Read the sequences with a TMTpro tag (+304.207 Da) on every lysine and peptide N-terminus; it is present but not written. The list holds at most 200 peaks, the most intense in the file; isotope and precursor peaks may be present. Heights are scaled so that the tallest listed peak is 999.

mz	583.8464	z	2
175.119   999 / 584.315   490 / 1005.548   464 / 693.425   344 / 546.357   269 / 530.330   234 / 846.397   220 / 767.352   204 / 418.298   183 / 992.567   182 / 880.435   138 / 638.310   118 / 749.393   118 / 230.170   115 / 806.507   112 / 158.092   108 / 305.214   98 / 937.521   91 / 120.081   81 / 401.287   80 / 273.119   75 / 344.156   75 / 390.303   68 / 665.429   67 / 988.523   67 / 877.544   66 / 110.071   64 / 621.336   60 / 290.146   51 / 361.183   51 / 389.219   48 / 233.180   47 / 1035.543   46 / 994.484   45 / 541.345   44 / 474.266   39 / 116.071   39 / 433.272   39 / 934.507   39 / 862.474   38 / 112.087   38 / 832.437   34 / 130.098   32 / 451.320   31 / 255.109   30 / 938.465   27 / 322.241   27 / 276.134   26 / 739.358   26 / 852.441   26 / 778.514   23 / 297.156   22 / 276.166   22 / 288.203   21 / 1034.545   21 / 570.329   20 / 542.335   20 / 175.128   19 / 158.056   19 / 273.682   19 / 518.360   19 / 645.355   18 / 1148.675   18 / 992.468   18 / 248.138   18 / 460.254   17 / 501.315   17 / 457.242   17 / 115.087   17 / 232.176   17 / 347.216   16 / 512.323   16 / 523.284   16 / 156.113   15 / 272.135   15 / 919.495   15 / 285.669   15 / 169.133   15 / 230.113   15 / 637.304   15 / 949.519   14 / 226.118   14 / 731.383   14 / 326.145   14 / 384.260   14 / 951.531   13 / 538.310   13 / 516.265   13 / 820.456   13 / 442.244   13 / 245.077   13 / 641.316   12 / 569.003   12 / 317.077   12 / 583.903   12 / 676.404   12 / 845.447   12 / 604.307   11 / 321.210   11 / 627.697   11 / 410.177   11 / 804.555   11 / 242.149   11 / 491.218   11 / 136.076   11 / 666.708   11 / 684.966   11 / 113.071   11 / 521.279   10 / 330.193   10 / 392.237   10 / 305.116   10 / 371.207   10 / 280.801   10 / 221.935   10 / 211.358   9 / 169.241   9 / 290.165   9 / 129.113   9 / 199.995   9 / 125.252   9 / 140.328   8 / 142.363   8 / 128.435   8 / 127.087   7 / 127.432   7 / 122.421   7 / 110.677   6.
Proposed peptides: {"LQFIADR": "confident, 99%"}
Elemental formula: C47[13C]7H88N12[15N]2O14 | Mass error: +0.2 ppm | Backbone bonds with an ion: 6 of 6 | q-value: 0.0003 | From protein: COP9 signalosome complex subunit 1 (Gps1, Q99LD4) | Residues: 44-50 | Precursor neutral mass: 1165.678 Da | Order taken from the database: none
Interpreted peaks:
y1 175.119
y2 290.146
y3 361.183
y4 474.266
y5 621.336
y6 749.393
b1 418.298
b2 546.357
b3 693.425
b4 806.507
b5 877.544
b6 992.567
y1-NH3 158.092
y2-H2O 272.135
y2-NH3 273.119
y3-NH3 344.156
y4-NH3 457.242
y5-NH3 604.307
y6-H2O 731.383
b3-NH3 676.404
a1 390.303
a2 518.360
a3 665.429
a4 778.514
internal-QF-CO 248.138
internal-QF 276.134
internal-QFI 389.219
internal-QFIA 460.254
immonium R-NH3 112.087
immonium F 120.081
immonium R 129.113
tag ion 305.214

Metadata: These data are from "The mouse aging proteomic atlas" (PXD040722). The sample was sourced from Mus musculus. Sample details: strain: C57BL/6J; genotype: wild type; mixed in run: ages 6, 15, 24 and 30 months. For digestion, trypsin was used. Instrument: Orbitrap Fusion Lumos.